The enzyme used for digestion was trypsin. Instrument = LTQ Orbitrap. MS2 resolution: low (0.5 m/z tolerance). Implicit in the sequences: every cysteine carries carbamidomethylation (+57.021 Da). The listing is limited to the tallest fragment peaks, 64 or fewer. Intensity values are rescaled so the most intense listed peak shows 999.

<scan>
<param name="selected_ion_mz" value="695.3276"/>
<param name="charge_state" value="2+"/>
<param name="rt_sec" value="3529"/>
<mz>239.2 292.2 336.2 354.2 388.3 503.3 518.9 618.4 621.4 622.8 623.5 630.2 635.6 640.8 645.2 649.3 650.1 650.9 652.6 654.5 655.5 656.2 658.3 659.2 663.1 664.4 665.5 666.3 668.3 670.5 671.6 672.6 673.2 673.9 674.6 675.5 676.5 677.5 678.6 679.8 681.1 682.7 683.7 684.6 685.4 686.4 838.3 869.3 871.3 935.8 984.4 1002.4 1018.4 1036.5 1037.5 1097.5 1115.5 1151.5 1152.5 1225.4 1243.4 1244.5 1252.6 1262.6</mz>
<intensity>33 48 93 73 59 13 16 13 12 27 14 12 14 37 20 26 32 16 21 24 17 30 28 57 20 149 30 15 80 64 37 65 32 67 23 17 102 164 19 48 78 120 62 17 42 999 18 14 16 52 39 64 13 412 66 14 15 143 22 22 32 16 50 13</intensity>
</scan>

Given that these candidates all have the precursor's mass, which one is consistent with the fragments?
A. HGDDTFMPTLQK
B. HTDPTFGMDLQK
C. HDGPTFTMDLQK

Answer B: HTDPTFGMDLQK.

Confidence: firm, 99%
Fragment assignments: 239.2: b2 | 336.2: b3-H2O | 354.2: b3 | 388.3: y3 | 503.3: y4 | 673.2: y6-H2O | 686.4: parent-H2O^2+ | 984.4: b9-H2O | 1002.4: b9 | 1036.5: y9 | 1037.5: y9 13C | 1097.5: b10-H2O | 1115.5: b10 | 1151.5: y10 | 1152.5: y10 13C | 1243.4: b11 | 1244.5: b11 13C | 1252.6: y11